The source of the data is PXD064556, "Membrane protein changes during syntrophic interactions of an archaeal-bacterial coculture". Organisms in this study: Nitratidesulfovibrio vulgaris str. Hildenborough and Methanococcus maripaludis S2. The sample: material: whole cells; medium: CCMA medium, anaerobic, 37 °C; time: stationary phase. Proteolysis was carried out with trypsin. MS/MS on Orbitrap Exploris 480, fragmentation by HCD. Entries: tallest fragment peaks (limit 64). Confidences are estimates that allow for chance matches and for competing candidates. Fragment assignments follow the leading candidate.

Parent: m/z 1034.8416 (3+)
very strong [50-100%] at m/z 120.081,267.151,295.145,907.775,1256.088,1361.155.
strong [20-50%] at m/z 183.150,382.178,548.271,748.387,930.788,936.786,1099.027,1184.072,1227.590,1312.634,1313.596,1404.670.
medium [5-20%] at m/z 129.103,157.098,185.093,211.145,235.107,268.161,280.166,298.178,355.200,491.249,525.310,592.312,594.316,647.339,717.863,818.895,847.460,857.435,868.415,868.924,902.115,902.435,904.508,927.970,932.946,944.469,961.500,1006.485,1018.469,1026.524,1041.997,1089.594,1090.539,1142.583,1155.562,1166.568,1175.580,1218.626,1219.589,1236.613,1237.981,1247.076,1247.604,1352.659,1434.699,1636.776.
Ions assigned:
120.081  imm F
129.103  y(1)-18
157.098  int VG
183.150  int PL-28
185.093  int SP
211.145  int PL
235.107  int FS
267.151  a(2)
280.166  int SPL-18
295.145  b(2)
298.178  int SPL
355.200  int SPLG
382.178  b(3)
491.249  y(4)
548.271  y(5)
592.312  b(5)
647.339  y(6)
717.863  y(13)(2+)
748.387  y(7)
818.895  y(15)(2+)
847.460  y(8)
868.415  y(16)(2+)
868.924  y(16)(2+) M+1
932.946  y(17)(2+)
944.469  y(9)-17
961.500  y(9)
1006.485  y(18)(2+)
1041.997  y(19)(2+)
1089.594  y(10)
1099.027  y(20)(2+)
1155.562  y(21)(2+)
1184.072  y(22)(2+)
1218.626  y(11)
1219.589  b(23)-18(2+)
1227.590  y(23)(2+)
1247.076  y(24)-18(2+)
1247.604  y(24)-17(2+)
1256.088  y(24)(2+)
1312.634  y(25)(2+)
1352.659  y(26)-17(2+)
1361.155  y(26)(2+)
1404.670  y(27)(2+)
1434.699  y(13)
1636.776  y(15)
Possible identities:
1) FFSPLGSGINAFEVSDSEEKNVTVGSQEK (very strong, 99%)
Molecular formula: C136H208N34O49
Calculated monoisotopic mass: 3101.4829 Da
Error: +6.5 ppm
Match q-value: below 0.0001
Precursor neutral mass: 3101.503 Da